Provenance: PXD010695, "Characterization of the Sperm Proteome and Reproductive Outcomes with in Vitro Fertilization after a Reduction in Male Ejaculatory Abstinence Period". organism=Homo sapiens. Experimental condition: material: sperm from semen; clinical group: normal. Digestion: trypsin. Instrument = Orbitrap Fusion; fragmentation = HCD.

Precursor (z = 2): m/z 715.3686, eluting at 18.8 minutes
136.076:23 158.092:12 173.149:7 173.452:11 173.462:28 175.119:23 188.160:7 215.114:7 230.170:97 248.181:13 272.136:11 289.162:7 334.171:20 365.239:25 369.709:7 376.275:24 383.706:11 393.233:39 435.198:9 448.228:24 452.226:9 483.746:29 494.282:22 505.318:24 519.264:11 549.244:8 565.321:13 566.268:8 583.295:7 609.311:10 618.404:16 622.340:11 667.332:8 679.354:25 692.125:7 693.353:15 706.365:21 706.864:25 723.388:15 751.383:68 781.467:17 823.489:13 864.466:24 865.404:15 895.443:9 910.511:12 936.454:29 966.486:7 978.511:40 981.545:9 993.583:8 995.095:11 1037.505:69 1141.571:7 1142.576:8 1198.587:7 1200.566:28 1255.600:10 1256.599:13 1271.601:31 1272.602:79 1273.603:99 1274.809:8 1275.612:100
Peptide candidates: {"[TMT6plex]-YTAGEINYGGR": "very strong"}
Mods: a TMT 6/10/11-plex tag on the N-terminus; Molecular formula: C60[13C]4H97N16[15N]O20; Calculated mass: 1428.7200 Da; Share of listed intensity explained: 47%; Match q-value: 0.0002; Protein match: Dynein axonemal heavy chain 1 (DNAH1, Q9P2D7); Location: 3874-3884; Precursor neutral mass: 1428.723 Da
Assigned peaks: imm Y = 136.08 | y1-NH3 = 158.09 | y1 = 175.12 | y2-NH3 = 215.11 | intact tag = 230.17 | y3-NH3 = 272.14 | y3 = 289.16 | a1 = 365.24 | b1 = 393.23 | y4-NH3 = 435.20 | y4 = 452.23 | b2 = 494.28 | y5-NH3 = 549.24 | b3 = 565.32 | y5 = 566.27 | b4 = 622.34 | y6 = 679.35 | precursor-H2O++ = 706.37 | precursor-H2O++ M+1 = 706.86 | a5 = 723.39 | b5 = 751.38 | b6 = 864.47 | y9 = 936.45 | b7 = 978.51 | y10 = 1037.51 | b8 = 1141.57 | b8 M+1 = 1142.58 | b9 = 1198.59